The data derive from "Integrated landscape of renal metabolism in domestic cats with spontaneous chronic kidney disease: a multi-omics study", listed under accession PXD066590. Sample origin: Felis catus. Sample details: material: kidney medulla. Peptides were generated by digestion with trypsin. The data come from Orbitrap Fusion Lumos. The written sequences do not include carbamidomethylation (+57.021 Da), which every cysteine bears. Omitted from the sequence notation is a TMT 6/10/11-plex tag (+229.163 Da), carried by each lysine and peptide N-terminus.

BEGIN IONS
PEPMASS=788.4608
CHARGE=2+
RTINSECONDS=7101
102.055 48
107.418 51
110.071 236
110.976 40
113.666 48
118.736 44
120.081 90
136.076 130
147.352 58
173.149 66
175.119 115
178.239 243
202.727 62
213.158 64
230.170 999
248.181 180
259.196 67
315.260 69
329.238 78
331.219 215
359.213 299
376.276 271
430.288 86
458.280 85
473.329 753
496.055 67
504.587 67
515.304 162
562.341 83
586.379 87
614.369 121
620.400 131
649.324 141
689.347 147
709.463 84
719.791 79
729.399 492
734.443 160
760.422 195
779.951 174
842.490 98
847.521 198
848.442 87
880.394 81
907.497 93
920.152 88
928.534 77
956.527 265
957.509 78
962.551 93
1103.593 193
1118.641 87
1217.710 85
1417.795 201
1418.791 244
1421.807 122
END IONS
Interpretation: EVGVDINFPK (0.99)
Precursor error: -0.2 ppm | Explained intensity: 61% | Bonds covered: 9 of 9 | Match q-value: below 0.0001 | From protein: AHNAK nucleoprotein (AHNAK, A0ABI8ARF9) | Residues: 5590-5599 | Protein's organism: Felis catus
Peak assignments: tag ion (230.170) | y2 (473.329) | b5 (729.399) | b1 (359.213) | y1 (376.276) | b7 (956.527) | a1 (331.219) | y5 (847.521) | b8 (1103.593) | precursor-NH3(2+) (779.951) | b3 (515.304) | y4 (734.443) | y3 (620.400) | b4 (614.369) | b6 (842.490) | y6 (962.551) | imm(F) (120.081) | a4 (586.379) | y8 (1118.641) | a2 (430.288) | b2 (458.280) | y9 (1217.710) | a7 (928.534) | imm(E) (102.055)